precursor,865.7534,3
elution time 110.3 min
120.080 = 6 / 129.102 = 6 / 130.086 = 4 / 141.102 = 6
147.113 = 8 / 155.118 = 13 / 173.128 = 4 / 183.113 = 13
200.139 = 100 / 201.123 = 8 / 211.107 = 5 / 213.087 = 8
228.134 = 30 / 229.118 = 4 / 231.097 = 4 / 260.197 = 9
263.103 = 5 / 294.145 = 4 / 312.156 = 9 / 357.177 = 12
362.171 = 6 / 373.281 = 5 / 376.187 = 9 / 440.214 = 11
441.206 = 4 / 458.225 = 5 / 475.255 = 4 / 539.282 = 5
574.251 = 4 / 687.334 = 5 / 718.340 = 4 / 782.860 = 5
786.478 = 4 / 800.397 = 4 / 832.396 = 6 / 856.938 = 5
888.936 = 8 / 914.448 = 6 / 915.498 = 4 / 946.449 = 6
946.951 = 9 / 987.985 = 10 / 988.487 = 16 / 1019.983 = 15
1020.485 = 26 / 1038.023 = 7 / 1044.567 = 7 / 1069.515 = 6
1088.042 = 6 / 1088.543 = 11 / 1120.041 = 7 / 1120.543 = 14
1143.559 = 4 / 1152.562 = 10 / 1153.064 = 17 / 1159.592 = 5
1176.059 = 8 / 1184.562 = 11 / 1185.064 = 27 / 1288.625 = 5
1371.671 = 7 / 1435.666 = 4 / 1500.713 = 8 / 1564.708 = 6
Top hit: NIETVFDLVEM[Oxidation]EDEERQELLK [0.99]
Mods: oxidation on M11
Bonds covered: 16 of 20
Measured neutral mass: 2594.238 Da
Order not fixed by the main ion series: N1-I2, R16-E18
Fragment matches:
120.080 = 6 imm. F / 129.102 = 6 y1-H2O / 130.086 = 4 y1-NH3 / 141.102 = 6 n/a
147.113 = 8 y1 / 155.118 = 13 n/a / 173.128 = 4 int. TV-CO / 183.113 = 13 int. TV-H2O
200.139 = 100 a2 / 201.123 = 8 int. TV / 211.107 = 5 b2-NH3 / 213.087 = 8 int. ET-H2O
228.134 = 30 b2 / 229.118 = 4 int. DL / 231.097 = 4 int. ET / 260.197 = 9 y2
263.103 = 5 int. FD / 294.145 = 4 n/a / 312.156 = 9 n/a / 357.177 = 12 b3
362.171 = 6 int. VFD / 373.281 = 5 y3 / 376.187 = 9 int. FDL / 440.214 = 11 b4-H2O
441.206 = 4 n/a / 458.225 = 5 b4 / 475.255 = 4 int. VFDL / 539.282 = 5 b5-H2O
574.251 = 4 n/a / 687.334 = 5 b6-NH3 / 718.340 = 4 y11++ / 782.860 = 5 y12++
786.478 = 4 y6 / 800.397 = 4 y13-CH4SO++ / 832.396 = 6 y13++ / 856.938 = 5 y14-CH4SO++
888.936 = 8 y14++ / 914.448 = 6 y15-CH4SO++ / 915.498 = 4 n/a / 946.449 = 6 y15++
946.951 = 9 y15++ M+1 / 987.985 = 10 y16-CH4SO++ / 988.487 = 16 y16-CH4SO++ M+1 / 1019.983 = 15 y16++
1020.485 = 26 y16++ M+1 / 1038.023 = 7 n/a / 1044.567 = 7 y8 / 1069.515 = 6 y17++
1088.042 = 6 y18-CH4SO++ / 1088.543 = 11 y18-CH4SO++ M+1 / 1120.041 = 7 y18++ / 1120.543 = 14 y18++ M+1
1143.559 = 4 b10-NH3 / 1152.562 = 10 y19-CH4SO++ / 1153.064 = 17 y19-CH4SO++ M+1 / 1159.592 = 5 y9
1176.059 = 8 y19-NH3++ / 1184.562 = 11 y19++ / 1185.064 = 27 y19++ M+1 / 1288.625 = 5 y10
1371.671 = 7 y11-CH4SO / 1435.666 = 4 y11 / 1500.713 = 8 y12-CH4SO / 1564.708 = 6 y12

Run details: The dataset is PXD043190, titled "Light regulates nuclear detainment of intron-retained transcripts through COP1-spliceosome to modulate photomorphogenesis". Sample: Arabidopsis thaliana. Conditions of this sample: genotype: DCS3 overexpression (HA tag); treatment: immunoprecipitation bait DCS3 (HA tag). The proteins were cleaved with trypsin. The fragmentation method was HCD, and the measurements were made on Orbitrap Fusion.